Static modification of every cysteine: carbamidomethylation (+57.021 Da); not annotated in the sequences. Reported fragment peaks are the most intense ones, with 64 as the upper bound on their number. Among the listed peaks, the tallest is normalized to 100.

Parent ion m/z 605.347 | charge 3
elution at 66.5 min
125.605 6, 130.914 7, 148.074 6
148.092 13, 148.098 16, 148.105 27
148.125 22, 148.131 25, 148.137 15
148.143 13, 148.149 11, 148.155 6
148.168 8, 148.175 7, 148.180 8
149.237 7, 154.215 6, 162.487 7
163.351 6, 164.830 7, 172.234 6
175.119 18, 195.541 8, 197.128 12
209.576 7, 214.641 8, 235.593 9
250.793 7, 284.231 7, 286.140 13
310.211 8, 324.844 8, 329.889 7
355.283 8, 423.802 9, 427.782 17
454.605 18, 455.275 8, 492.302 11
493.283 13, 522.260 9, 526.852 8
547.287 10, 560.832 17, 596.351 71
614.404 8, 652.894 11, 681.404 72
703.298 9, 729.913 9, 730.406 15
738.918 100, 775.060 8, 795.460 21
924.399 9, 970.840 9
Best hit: (pyro)-QLIDGIAHELRTPLVR (secure)
Elemental formula: C81H136N24O23; Theoretical neutral mass: 1813.0210 Da; Protein match: Sensor protein RstB (rstB, P18392); Protein's organism: Escherichia coli; Observed mass: 1813.019 Da; Stretches of unproven order: Q1-L2, L10-V15
Identified fragments: 738.918 = y13++; 681.404 = y12++; 596.351 = y10++; 795.460 = y14++; 175.119 = y1+; 427.782 = y7++; 560.832 = y9++; 730.406 = y13-NH3++; 286.140 = int(IDG); 197.128 = a2+; 652.894 = y11++; 492.302 = y8++; 729.913 = y13-H2O++; 310.211 = a3+

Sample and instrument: Species sampled: Escherichia coli. Experimental condition: run type: fraction series; strain: K12; material: cells; treatment: photo-leucine labelling and in-cell UV crosslinking; dose: 0.75 mM photo-leucine; time: 22 h growth; medium: M9 minimal medium with 0.2% glucose; extract: membrane fraction, crosslinked peptides enriched by SCX and SEC; fraction: SCX20_SEC10. enzyme=trypsin. Which instrument? Orbitrap Fusion Lumos.